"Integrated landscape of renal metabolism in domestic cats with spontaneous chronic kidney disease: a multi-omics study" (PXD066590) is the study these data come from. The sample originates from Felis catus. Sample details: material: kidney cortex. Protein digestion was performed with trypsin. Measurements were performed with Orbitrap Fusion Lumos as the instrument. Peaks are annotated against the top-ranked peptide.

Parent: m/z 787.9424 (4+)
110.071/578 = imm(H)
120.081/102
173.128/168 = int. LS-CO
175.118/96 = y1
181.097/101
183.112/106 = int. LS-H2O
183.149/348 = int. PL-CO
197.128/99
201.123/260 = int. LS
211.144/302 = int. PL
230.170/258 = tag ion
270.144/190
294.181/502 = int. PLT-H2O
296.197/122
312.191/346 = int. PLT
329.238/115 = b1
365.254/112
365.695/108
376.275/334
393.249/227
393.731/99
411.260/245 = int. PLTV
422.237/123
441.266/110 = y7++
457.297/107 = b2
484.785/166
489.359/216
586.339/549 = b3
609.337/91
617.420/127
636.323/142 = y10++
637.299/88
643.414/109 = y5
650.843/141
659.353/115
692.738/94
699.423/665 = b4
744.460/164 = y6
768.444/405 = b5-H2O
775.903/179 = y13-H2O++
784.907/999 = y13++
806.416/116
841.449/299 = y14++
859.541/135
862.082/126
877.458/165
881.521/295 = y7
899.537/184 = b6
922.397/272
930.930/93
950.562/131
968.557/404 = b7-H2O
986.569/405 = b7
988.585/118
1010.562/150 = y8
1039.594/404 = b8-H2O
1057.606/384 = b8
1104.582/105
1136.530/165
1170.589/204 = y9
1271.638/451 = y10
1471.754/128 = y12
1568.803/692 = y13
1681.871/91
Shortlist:
* (+229.16)-VQELSLSAPLTVLPTVTC(+57.02)EHTIEILR (0.99)
Modified residues: a TMT 6/10/11-plex tag on the N-terminus and carbamidomethylation on C18
Formula: C137[13C]4H239N34[15N]O43S
Monoisotopic mass: 3147.7416 Da
Matched intensity: 72%
Cleavages seen: 17 of 25
Organism: Felis catus
Precursor neutral mass: 3147.740 Da
Stretches of unproven order: S5-L6, P9-V12, T15-V16, I22-L25